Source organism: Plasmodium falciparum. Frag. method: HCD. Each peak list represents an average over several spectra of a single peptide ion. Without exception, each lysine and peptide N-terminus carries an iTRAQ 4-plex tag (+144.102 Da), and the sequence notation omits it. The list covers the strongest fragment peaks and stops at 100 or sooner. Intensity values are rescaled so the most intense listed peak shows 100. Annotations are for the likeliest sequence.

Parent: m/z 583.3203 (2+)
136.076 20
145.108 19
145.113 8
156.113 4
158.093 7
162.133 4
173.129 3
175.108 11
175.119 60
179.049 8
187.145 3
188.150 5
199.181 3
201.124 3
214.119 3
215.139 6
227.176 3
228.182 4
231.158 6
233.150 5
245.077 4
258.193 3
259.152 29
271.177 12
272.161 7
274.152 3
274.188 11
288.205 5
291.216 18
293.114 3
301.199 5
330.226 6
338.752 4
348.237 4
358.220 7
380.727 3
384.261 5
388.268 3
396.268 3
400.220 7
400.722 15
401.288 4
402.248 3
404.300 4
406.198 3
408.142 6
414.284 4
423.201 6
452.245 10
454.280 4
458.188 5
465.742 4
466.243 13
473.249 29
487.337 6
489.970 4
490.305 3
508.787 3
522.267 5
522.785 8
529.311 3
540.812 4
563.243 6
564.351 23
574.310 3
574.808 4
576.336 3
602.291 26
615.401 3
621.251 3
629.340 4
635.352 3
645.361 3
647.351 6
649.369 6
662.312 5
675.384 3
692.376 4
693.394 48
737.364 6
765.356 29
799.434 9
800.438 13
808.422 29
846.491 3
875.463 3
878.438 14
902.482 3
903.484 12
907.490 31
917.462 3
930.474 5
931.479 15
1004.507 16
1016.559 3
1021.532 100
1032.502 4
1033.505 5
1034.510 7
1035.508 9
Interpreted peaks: 175.119 -> y1 +R | 288.205 -> y2 +L | 401.288 -> y3 +I | 564.351 -> y4 +Y | 693.394 -> y5 +E | 808.422 -> y6 +D | 907.490 -> y7 +V | 259.152 -> b1 +N | 358.220 -> b2 +V | 473.249 -> b3 +D | 602.291 -> b4 +E | 765.356 -> b5 +Y | 878.438 -> b6 +I | 158.093 -> y1-NH3 | 271.177 -> y2-NH3 | 384.261 -> y3-NH3 | 675.384 -> y5-H2O | 231.158 -> a1 | 330.226 -> a2 | 737.364 -> a5 | 574.310 -> p-H2O^2+ | 574.808 -> p-NH3^2+ | 199.181 -> int IL-CO | 227.176 -> int IL | 245.077 -> int DE | 293.114 -> int EY | 406.198 -> int EYI | 408.142 -> int DEY | 136.076 -> imm. Y | 145.108 -> cleaved tag
Top candidate: NVDEYILR
Match probability: 0.99
Alternative assignments: nothing close
Molecular formula: C49[13C]3H84N13[15N]O16
Calculated mass: 1164.6261 Da
Explained intensity: 47%
Backbone bonds with an ion: 7 of 7
Order not shown by the fragments: none